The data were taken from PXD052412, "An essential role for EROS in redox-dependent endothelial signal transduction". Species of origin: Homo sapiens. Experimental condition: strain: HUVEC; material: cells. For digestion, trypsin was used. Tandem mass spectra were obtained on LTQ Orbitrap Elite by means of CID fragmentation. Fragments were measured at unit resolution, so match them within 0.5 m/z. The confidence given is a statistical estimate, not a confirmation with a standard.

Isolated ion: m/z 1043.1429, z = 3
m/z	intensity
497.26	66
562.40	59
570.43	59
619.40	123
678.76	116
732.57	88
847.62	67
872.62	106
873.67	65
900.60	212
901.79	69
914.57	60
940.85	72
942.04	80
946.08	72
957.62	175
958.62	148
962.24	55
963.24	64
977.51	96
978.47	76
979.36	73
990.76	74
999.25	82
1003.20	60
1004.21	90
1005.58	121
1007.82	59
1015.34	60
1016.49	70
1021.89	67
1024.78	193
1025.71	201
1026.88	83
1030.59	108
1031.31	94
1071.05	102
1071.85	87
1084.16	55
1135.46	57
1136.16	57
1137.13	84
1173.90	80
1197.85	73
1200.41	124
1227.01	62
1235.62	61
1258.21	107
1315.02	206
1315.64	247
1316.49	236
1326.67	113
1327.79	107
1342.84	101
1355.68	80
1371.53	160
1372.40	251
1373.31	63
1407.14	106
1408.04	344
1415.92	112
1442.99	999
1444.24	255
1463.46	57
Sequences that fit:
1. LQAALDDEEAGGRPAMEPGNGSLDLGGDSAGR via the M+1 peak	70%
2. LQAALDDEEAGGRPAMEPGN[Deamidated]GSLDLGGDSAGR	10%
3. LQ[Deamidated]AALDDEEAGGRPAMEPGNGSLDLGGDSAGR	10%
Protein match: Heterogeneous nuclear ribonucleoprotein U (HNRNPU, Q00839) | Position in protein: 38-69 | Species: Homo sapiens
Assigned peaks (best match): 497.26 = b5 | 562.40 = y6 | 619.40 = y7 | 732.57 = y8 | 946.08 = b19-H2O 2+ | 1007.82 = y21 2+ | 1030.59 = y11-NH3 | 1084.16 = b22 2+ | 1136.16 = y24 2+ | 1200.41 = y25 2+ or y13-H2O | 1258.21 = y26 2+ | 1315.64 = y27 2+ | 1326.67 = b13 | 1327.79 = b13 isotope | 1355.68 = y15-NH3 | 1372.40 = y28 2+ | 1408.04 = y29 2+ | 1442.99 = y30 2+